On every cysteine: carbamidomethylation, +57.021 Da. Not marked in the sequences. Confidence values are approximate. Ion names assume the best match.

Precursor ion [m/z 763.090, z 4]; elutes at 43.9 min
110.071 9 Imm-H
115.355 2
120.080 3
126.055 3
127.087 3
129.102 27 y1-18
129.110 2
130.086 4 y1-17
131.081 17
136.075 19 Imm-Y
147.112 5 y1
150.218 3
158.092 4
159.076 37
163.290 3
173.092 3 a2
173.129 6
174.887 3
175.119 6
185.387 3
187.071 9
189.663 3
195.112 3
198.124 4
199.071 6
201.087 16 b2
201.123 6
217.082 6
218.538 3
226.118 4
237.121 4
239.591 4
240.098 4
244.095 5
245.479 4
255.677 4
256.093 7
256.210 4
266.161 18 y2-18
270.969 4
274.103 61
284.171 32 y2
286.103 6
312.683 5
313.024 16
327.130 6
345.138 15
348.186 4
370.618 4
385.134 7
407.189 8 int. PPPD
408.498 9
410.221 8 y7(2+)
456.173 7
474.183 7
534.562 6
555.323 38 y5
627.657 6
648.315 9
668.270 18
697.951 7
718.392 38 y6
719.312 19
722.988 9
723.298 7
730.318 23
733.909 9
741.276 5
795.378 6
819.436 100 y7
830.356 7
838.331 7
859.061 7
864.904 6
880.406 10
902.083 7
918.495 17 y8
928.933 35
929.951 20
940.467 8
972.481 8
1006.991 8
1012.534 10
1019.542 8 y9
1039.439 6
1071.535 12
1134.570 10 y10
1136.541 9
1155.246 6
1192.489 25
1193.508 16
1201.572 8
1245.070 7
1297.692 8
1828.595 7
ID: [Acetyl]-TGDAESSEMQRPPPDCDDTVTYSALHK, 90%
Modified residues: acetylation on the N-terminus | Monoisotopic mass: 3048.3077 Da | Observed mass: 3048.331 Da | Order taken from the database: T1-G2, D3-D17, S23-L25

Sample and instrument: Origin (species): Homo sapiens. Peptides were generated by digestion with trypsin. The peptide ions were fragmented by HCD.